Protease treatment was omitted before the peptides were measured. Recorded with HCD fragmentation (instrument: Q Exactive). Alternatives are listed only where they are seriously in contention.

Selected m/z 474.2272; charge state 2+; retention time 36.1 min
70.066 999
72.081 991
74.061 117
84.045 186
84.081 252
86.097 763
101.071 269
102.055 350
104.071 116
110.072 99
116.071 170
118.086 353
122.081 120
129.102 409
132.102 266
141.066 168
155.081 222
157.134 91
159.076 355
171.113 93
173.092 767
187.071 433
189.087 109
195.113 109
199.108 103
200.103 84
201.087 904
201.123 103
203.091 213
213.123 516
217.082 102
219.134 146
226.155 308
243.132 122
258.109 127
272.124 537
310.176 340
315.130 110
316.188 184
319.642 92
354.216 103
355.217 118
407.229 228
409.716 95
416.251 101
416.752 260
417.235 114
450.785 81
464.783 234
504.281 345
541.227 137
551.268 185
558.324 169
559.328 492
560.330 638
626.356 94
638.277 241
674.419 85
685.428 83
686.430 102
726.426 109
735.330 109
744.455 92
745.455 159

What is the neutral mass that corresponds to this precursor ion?
A neutral mass of 946.440 Da follows from (m/z − 1.00728) × 2.

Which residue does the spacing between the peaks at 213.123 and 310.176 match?
Peak-to-peak difference 97.053; matches proline (P), residue mass 97.053.

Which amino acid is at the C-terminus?
It is proline (P).

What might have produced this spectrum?
GEQEPPPPP
Confidence: 0.99
Other candidates: -

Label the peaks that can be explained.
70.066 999 imm(P)
72.081 991 ?
74.061 117 ?
84.045 186 imm(E-H2O)
84.081 252 ?
86.097 763 ?
101.071 269 imm(Q)
102.055 350 imm(E)
104.071 116 ?
110.072 99 ?
116.071 170 y1
118.086 353 ?
122.081 120 ?
129.102 409 ?
132.102 266 ?
141.066 168 ?
155.081 222 ?
157.134 91 ?
159.076 355 a2
171.113 93 ?
173.092 767 ?
187.071 433 b2
189.087 109 ?
195.113 109 y2-H2O
199.108 103 ?
200.103 84 ?
201.087 904 ?
201.123 103 ?
203.091 213 ?
213.123 516 y2
217.082 102 ?
219.134 146 ?
226.155 308 ?
243.132 122 ?
258.109 127 ?
272.124 537 ?
310.176 340 y3
315.130 110 b3
316.188 184 ?
319.642 92 ?
354.216 103 ?
355.217 118 ?
407.229 228 y4
409.716 95 ?
416.251 101 ?
416.752 260 ?
417.235 114 ?
450.785 81 ?
464.783 234 ?
504.281 345 y5
541.227 137 b5
551.268 185 ?
558.324 169 ?
559.328 492 ?
560.330 638 ?
626.356 94 ?
638.277 241 b6
674.419 85 ?
685.428 83 ?
686.430 102 ?
726.426 109 ?
735.330 109 b7
744.455 92 ?
745.455 159 ?

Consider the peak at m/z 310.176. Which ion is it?
The ion y3 accounts for m/z 310.176: the last 3 residues (PPP), charge 1+.

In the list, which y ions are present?
y1, y2, y3, y4 and y5.

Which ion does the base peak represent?
The peak at m/z 70.066 is assigned to imm(P), which represents the immonium ion of proline.

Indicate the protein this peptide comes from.
26S proteasome non-ATPase regulatory subunit 3 (PSMD3, O43242), residues 22 to 30.